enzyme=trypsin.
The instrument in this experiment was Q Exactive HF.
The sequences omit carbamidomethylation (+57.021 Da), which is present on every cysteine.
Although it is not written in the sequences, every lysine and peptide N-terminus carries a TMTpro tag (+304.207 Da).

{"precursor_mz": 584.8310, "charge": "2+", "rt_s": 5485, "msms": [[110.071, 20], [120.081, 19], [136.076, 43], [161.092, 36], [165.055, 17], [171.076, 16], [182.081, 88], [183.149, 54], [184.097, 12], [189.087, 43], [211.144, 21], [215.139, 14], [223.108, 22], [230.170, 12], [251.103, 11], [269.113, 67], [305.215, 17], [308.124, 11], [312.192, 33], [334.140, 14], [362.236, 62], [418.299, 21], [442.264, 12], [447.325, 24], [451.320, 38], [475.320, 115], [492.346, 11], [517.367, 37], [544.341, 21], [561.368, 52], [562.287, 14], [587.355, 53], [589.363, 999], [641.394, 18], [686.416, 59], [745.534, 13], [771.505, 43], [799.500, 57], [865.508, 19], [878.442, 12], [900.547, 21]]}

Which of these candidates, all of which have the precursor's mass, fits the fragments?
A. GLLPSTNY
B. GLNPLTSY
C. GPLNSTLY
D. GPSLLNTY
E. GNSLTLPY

Select B (GLNPLTSY). How many b and y ions match? 3 for A, 8 for B, 3 for C, 2 for D and 2 for E.

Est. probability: 0.99
Assigned peaks: 136.076 immonium Y, 161.092 int. TS-28, 171.076 int. TS-18, 182.081 y1, 183.149 int. PL-28, 189.087 int. TS, 211.144 int. PL, 215.139 int. LT, 251.103 y2-18, 269.113 y2, 305.215 intact tag, 312.192 int. PLT, 362.236 b1, 447.325 a2, 475.320 b2, 561.368 a3, 562.287 y5-18, 589.363 b3, 686.416 b4, 771.505 a5, 799.500 b5, 900.547 b6